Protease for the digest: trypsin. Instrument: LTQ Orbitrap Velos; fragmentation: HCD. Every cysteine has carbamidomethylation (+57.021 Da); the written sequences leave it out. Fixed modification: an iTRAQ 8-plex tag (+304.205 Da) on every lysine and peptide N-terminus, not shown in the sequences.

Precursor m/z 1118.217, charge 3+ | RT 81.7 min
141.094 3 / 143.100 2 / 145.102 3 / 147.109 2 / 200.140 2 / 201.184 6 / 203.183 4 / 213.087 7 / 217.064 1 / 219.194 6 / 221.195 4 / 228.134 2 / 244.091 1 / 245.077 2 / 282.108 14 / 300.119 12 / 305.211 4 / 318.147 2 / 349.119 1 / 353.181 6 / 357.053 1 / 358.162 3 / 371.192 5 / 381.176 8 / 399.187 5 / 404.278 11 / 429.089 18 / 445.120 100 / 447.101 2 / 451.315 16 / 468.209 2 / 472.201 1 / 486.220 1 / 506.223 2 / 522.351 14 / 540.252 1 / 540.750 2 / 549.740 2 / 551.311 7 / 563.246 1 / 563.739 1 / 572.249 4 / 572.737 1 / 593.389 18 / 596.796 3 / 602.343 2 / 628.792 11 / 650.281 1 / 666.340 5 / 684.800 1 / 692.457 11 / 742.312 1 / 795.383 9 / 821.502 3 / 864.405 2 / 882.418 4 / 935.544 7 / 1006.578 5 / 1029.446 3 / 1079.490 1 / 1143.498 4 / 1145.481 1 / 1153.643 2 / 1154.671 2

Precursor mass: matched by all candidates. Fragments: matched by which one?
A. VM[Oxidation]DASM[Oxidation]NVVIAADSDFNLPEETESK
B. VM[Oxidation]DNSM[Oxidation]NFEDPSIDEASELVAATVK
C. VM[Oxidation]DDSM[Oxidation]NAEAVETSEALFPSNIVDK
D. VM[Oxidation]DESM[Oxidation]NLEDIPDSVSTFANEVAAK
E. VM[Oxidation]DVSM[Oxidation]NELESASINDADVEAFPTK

D

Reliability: 99%
Fragment ions:
282.11 int. PDS-H2O
300.12 int. PDS
305.21 whole tag
349.12 int. SM[Oxidation]N
358.16 int. LED
371.19 int. EVAA
399.19 int. PDSV
404.28 b1
451.32 y1
472.20 int. NLED
486.22 int. PDSVS
522.35 y2
551.31 b2
593.39 y3
602.34 b3-CH4SO
666.34 b3
692.46 y4
795.38 b4
821.50 y5
864.41 b5-H2O
882.42 b5
935.54 y6
1006.58 y7
1029.45 b6
1079.49 b7-CH4SO
1143.50 b7
1153.64 y8